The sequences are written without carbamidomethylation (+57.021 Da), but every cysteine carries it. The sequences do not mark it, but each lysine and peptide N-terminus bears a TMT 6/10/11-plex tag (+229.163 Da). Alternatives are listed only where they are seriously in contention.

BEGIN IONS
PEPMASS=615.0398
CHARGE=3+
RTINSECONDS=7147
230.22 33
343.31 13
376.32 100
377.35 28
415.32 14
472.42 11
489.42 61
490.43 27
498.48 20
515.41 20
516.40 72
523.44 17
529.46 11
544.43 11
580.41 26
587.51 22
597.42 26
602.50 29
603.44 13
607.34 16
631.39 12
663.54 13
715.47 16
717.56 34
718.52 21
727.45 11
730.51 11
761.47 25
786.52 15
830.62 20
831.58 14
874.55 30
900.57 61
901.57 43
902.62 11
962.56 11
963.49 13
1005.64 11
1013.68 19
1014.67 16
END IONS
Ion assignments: 376.32 y1 +K, 489.42 y2 +L, 602.50 y3 +L, 717.56 y4 +D, 830.62 y5 +L, 529.46 y8(2+) +GGI, 343.31 b1 +L, 715.47 b6, 786.52 b7 +A, 900.57 b9 +GG, 1013.68 b10 +I, 498.48 b10-18(2+), 472.42 y2-17 or y6(2+), 377.35 y1 isotope, 490.43 y2 isotope, 603.44 y3 isotope, 831.58 y5 isotope, 901.57 b9 isotope
Plausible peptides:
* LGNGSGAGGILDLLK: secure
Chemical formula: C76[13C]8H145N19[15N]2O24
Calculated monoisotopic mass: 1842.0980 Da
Mass error: -0.3 ppm
Bond coverage: 9 of 14

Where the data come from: This one is from Homo sapiens. For digestion, trypsin was used. Precursors were fragmented using HCD; instrument: Orbitrap Fusion. The fragment scans are low resolution (about ±0.5 m/z).